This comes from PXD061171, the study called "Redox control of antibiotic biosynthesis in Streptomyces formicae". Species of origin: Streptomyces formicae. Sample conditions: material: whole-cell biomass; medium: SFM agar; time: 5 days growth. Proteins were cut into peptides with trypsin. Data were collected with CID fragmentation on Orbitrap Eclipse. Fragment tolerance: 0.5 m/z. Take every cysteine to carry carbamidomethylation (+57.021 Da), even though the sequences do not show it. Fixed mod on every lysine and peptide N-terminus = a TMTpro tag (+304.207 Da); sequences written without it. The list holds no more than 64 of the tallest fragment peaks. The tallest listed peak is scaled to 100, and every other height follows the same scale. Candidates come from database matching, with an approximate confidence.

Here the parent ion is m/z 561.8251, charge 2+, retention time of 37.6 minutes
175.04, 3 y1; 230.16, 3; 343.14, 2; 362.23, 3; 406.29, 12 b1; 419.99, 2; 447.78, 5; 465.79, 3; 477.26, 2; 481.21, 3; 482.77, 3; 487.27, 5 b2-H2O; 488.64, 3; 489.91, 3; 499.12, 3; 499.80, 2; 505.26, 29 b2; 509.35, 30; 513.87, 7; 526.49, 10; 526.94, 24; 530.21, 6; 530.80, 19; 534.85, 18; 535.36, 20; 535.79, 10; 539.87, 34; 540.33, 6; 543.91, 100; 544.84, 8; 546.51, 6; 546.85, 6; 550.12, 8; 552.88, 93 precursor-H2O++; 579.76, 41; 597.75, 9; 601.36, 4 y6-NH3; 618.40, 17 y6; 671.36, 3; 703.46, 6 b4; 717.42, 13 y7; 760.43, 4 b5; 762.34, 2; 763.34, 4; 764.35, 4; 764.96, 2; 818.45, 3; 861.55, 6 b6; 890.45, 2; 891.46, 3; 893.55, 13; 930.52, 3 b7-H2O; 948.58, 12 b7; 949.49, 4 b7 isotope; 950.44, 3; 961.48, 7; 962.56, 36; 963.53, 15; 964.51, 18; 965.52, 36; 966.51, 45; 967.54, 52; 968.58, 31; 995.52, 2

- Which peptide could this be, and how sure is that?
  TVPTGTSR
Chance of being right: 0.99
Alternatives: none

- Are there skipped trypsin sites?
  No missed sites.

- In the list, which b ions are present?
  b1, b2, b4, b5, b6 and b7.